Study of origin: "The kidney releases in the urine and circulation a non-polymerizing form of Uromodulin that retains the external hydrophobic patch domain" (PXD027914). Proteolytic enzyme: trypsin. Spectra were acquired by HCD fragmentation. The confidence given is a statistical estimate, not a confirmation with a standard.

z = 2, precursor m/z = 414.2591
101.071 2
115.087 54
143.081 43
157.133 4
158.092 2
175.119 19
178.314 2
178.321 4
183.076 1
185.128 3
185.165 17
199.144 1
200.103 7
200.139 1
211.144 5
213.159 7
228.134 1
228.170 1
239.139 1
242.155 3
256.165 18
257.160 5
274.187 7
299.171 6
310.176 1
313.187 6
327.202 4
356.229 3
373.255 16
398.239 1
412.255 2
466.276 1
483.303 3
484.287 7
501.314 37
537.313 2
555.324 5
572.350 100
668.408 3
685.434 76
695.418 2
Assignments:
175.119,y1 +R
274.187,y2 +V
373.255,y3 +V
501.314,y4 +Q
572.350,y5 +A
685.434,y6 +L
143.081,b1 +[Carbamyl]-V
256.165,b2 +L
327.202,b3 +A
158.092,y1-NH3
257.160,y2-NH3
356.229,y3-NH3
483.303,y4-H2O
484.287,y4-NH3
555.324,y5-NH3
668.408,y6-NH3
115.087,a1
228.170,a2
157.133,internal-LA-CO
185.128,internal-LA
199.144,internal-VV
200.103,internal-AQ
200.139,internal-QV-CO
228.134,internal-QV
299.171,internal-AQV
313.187,internal-LAQ
398.239,internal-AQVV
412.255,internal-LAQV
101.071,Q immonium
Ranked matches:
  [Carbamyl]-VLAQVVR	80%
Observed mass: 826.504 Da